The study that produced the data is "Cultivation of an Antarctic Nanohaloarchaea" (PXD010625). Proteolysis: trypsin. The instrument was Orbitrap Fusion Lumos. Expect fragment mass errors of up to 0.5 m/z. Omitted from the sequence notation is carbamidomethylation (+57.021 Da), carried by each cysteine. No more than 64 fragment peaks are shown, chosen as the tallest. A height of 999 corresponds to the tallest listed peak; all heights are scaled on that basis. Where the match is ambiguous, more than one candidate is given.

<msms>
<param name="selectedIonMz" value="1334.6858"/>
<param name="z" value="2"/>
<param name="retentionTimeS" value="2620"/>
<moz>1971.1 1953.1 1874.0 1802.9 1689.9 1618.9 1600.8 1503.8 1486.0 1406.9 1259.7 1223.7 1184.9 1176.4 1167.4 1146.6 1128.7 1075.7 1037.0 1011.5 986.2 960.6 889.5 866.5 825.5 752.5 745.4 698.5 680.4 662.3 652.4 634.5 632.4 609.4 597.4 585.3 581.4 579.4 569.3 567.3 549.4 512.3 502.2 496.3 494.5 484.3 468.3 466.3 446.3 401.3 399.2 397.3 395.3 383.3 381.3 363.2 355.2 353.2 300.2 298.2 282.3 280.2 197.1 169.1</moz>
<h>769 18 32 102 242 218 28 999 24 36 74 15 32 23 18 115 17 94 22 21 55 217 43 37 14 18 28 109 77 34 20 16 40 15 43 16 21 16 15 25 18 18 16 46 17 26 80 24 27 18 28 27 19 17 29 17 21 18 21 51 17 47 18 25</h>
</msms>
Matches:
1. LADPVTTPALADPFLADAGSLWAAER	99%
Modifications: none | Formula: C121H186N30O38 | Calculated monoisotopic mass: 2667.3544 Da | Neutral mass: 2667.357 Da
Fragment ions:
- y4, 446.3
- y5, 632.4
- y6, 745.4
- y8, 889.5
- y9, 960.6
- y10, 1075.7
- y11, 1146.6
- y12, 1259.7
- y13, 1406.9
- y14, 1503.8
- y15, 1618.9
- y16, 1689.9
- y17, 1802.9
- y18, 1874.0
- y19, 1971.1
- y19^2, 986.2
- b3, 300.2
- b4, 397.3
- b5, 496.3
- b6, 597.4
- b7, 698.5
- b9, 866.5
- y11-H2O, 1128.7
- y15-H2O, 1600.8
- b6-H2O, 579.4
- b7-H2O, 680.4
- a5, 468.3